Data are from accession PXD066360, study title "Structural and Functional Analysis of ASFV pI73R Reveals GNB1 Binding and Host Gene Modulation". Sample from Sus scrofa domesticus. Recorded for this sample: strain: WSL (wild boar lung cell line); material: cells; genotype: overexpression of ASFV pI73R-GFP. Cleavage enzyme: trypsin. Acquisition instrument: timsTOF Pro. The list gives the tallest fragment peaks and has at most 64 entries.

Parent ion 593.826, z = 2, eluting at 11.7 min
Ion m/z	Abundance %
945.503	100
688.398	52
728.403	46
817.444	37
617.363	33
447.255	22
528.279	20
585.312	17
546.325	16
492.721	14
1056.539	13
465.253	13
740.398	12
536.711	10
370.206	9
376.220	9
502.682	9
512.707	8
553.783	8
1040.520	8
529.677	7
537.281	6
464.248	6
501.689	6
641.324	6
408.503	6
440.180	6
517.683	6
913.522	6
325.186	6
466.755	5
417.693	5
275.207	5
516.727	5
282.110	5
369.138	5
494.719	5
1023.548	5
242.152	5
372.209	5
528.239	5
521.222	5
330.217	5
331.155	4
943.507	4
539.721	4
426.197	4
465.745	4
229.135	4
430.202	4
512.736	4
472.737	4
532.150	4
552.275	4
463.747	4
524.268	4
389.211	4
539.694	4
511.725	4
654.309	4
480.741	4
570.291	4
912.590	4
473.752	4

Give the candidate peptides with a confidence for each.
LQQEAAVATQK
Posterior probability: 99%

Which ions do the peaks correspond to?
242.152: b2
370.206: b3
376.220: y3
447.255: y4
464.248: y9-H2O++
528.279: y10-H2O++
537.281: y10++
546.325: y5
552.275: b5-H2O
570.291: b5
585.312: parent-NH3++
617.363: y6
641.324: b6
688.398: y7
740.398: b7
817.444: y8
945.503: y9
1040.520: b10
1056.539: y10-NH3

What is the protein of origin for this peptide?
Plectin (A0A8D0NHE9), residues 2501 to 2511 (other genes whose proteins hold it: 23).

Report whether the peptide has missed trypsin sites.
Missed sites: 0.